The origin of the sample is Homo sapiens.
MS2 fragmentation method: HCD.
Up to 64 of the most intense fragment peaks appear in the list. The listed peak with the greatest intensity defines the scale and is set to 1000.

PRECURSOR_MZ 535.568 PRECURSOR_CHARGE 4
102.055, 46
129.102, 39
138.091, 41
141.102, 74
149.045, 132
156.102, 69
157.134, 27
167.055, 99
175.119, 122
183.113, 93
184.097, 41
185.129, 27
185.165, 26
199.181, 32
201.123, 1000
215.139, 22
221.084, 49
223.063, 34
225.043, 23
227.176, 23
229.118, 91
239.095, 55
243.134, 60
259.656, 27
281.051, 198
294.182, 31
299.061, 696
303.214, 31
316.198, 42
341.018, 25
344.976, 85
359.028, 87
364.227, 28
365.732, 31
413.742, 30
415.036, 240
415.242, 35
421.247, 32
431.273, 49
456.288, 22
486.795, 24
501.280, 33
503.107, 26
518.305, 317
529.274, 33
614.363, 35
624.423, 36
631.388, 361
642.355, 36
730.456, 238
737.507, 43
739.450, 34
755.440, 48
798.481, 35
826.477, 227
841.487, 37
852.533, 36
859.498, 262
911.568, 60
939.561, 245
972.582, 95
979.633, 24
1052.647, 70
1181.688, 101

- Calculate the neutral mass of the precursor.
  Subtract 1.00728 from the m/z and multiply the result by 4: 2138.243 Da.

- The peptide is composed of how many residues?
  Residues: 19.

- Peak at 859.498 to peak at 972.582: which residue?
  With a residue mass of 113.084, leucine or isoleucine (L/I) matches the gap of 113.084.

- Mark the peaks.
  immonium E (102.06); internal IA-CO (157.13); y1 (175.12); internal IA (185.13); internal LI-CO (199.18); a2 (201.12); internal LE-CO (215.14); internal LI (227.18); b2 (229.12); internal LE (243.13); y4++ (259.66); y2 (303.21); y5++ (316.20); y6++ (365.73); y7-H2O++ (421.25); y3 (431.27); y8++ (486.80); y4-NH3 (501.28); y4 (518.31); y5-NH3 (614.36); y5 (631.39); y6 (730.46); y7-H2O (841.49); y7 (859.50); y8 (972.58)

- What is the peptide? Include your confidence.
  DLSDGLRLIALLEVLSQKR (prob. 99%)

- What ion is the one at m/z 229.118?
  Peak m/z 229.118 -> b2: the first 2 residues (DL), charge 1+.

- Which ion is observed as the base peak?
  The signal at m/z 201.123 corresponds to a2, namely the first 2 residues (DL), charge 1+, minus CO.

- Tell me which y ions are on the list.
  y1, y2, y3, y4, y5, y6, y7 and y8.

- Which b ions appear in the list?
  b2.